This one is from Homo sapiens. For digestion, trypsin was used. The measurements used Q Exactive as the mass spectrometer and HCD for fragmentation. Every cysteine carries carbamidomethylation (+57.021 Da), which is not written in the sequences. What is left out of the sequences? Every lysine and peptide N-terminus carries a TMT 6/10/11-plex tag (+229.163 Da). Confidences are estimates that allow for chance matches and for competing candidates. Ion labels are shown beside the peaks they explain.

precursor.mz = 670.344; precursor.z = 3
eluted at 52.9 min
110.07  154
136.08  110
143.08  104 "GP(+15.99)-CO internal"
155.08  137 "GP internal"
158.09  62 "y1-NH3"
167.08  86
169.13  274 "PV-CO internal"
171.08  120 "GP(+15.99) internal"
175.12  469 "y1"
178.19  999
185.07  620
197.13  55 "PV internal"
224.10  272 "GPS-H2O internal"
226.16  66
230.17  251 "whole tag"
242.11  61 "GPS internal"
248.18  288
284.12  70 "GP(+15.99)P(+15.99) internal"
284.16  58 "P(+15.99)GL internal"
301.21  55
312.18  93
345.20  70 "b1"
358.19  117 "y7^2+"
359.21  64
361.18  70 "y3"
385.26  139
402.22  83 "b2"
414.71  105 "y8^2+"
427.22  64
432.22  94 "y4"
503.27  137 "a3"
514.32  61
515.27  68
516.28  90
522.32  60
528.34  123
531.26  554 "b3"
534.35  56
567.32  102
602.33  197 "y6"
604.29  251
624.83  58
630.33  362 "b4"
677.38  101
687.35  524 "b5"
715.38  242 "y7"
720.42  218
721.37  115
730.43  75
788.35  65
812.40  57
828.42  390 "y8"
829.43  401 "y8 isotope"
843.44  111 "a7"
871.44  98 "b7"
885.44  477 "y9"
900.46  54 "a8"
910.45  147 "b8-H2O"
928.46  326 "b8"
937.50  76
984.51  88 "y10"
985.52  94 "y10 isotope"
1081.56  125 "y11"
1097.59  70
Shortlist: {"DGEVGPSGPVGP(+15.99)P(+15.99)GLAGER": "strong, 90%"}
PTMs: oxidation on P12 and oxidation on P13; Chemical formula: C82[13C]4H138N23[15N]O31; Calculated monoisotopic mass: 2008.0064 Da; Matched intensity: 61%; Backbone bonds with an ion: 15 of 18; Protein match: Collagen alpha-2(V) chain (COL5A2, P05997); Protein positions: 647-665; Protein's organism: Homo sapiens; Observed mass: 2008.010 Da; Stretches of unproven order: P6-S7, G14-L15, G17-E18